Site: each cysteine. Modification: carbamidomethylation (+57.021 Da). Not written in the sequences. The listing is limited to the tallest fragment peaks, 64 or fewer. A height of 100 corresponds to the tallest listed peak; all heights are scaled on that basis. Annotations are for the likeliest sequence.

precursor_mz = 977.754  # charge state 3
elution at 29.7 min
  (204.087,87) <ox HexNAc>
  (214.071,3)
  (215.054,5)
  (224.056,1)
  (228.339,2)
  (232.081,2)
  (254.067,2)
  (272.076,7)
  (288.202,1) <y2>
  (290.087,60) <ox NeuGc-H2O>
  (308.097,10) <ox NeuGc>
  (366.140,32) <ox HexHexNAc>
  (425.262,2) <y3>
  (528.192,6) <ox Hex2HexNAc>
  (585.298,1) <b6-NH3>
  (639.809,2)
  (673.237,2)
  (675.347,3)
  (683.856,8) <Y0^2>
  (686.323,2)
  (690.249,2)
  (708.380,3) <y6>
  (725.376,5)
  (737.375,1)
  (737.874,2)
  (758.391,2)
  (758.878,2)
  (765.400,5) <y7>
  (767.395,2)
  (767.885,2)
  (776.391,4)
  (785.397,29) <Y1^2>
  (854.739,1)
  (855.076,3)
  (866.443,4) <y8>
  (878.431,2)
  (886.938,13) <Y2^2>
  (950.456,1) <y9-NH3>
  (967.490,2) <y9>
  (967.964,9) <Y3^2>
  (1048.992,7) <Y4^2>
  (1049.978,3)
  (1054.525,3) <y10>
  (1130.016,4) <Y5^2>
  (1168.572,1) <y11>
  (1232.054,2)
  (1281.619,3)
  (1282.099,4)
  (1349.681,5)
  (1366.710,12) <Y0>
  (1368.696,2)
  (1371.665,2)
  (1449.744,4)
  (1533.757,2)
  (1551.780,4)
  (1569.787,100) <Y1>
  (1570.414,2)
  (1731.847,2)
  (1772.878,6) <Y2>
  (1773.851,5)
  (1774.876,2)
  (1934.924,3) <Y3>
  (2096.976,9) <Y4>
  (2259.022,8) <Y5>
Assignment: VVN[Glycan:HexNAc3Hex4NeuGc1]STTGPGEHLR
Chance of being right: 0.90
Lower-ranked matches: none found
Bond coverage: 8 of 12
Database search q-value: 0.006
Precursor neutral mass: 2930.240 Da

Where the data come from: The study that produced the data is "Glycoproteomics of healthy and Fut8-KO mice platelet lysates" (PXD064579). Material from Mus musculus was analysed. Conditions of this sample: material: platelet lysate; extract: HILIC glycopeptide enrichment of tryptic peptides. Peptides were generated by digestion with trypsin. Data were collected with HCD fragmentation on Orbitrap Exploris 480.